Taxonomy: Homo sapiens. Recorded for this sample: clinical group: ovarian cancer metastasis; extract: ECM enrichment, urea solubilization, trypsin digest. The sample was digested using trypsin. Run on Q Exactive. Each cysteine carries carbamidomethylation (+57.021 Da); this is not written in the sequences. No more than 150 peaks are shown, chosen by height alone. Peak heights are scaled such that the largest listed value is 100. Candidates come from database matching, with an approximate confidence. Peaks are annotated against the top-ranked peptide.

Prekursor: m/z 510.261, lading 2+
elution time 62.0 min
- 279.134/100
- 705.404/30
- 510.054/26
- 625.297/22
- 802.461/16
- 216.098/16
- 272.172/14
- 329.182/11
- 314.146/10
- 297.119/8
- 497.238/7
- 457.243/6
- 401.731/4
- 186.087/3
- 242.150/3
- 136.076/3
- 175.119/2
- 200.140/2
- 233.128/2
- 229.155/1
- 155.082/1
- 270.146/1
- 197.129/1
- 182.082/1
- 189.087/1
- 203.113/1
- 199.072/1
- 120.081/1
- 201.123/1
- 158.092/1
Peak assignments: y2 = 279.13 | b6-NH3 = 625.30 | b2 = 216.10 | b3 = 329.18 | int. QGQ = 314.15 | b5-NH3 = 497.24 | b4 = 457.24 | int. QG = 186.09 | int. IQ = 242.15 | immonium Y = 136.08 | int. VP = 197.13 | y1 = 182.08 | b2-NH3 = 199.07 | int. QG-CO = 158.09
Sequence: TNIQGQVPY
Match probability: 99%
Modifications: none
Backbone bonds with an ion: 5 of 8
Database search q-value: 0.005
Protein match: Nidogen-2 (NID2, Q14112)
Protein positions: 646-654
Taxon: Homo sapiens
Specificity: one end was not made by the enzyme
Order not shown by the fragments: T1-N2, G5-V7